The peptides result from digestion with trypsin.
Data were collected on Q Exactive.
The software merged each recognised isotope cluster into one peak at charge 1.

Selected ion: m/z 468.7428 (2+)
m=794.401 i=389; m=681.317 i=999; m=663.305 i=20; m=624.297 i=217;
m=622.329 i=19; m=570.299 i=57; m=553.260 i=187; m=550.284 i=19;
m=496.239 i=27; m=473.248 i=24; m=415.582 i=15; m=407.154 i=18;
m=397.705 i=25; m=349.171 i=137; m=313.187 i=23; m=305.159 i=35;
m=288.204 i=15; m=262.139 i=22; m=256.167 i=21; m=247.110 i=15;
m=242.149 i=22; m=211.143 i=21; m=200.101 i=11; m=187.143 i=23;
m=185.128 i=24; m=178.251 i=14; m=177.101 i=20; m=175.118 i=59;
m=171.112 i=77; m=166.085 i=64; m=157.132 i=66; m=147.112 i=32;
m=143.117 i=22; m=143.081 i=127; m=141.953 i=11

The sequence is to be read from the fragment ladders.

The precursor m/z of 468.7428 at charge 2+ translates to a neutral mass of 935.471 Da.

Stepping through the y ions from the C-terminus, beginning from water plus a proton (19.018):
y1 147.112: +128.094 = K
y2 262.139: +115.027 = D
y3 349.171: +87.032 = S
y4 496.239: +147.068 = F
y5 553.260: +57.021 = G
y6 624.297: +71.037 = A
y7 681.317: +57.020 = G
y8 794.401: +113.084 = L/I
Taking the last y ion from MH+ leaves 142.08 = a mass that would fit A + A

Series: b; read from: N-terminus; start: a proton (1.007):
b2 143.081: +142.074 = a mass that would fit A + A
b3 256.167: +113.086 = L/I
b4 313.187: +57.020 = G

From these steps alone: {142.074}LGAGFSDK. Read L as L or I.

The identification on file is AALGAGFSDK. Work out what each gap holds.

142.074: AA, 142.074 by calculation
Whole peptide: calculated 935.471 Da, measured 935.471.

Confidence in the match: very strong, 99%
Peaks accounted for: 143.081 is b2, 143.117 is internal-LG-CO, 147.112 is y1, 157.132 is internal-AL-CO, 171.112 is internal-LG, 185.128 is internal-AL, 242.149 is internal-ALG, 256.167 is b3, 262.139 is y2, 313.187 is b4, 349.171 is y3, 397.705 is y8 2+, 407.154 is internal-GFSD, 496.239 is y4, 553.260 is y5, 570.299 is b7-H2O, 624.297 is y6, 663.305 is y7-H2O, 681.317 is y7, 794.401 is y8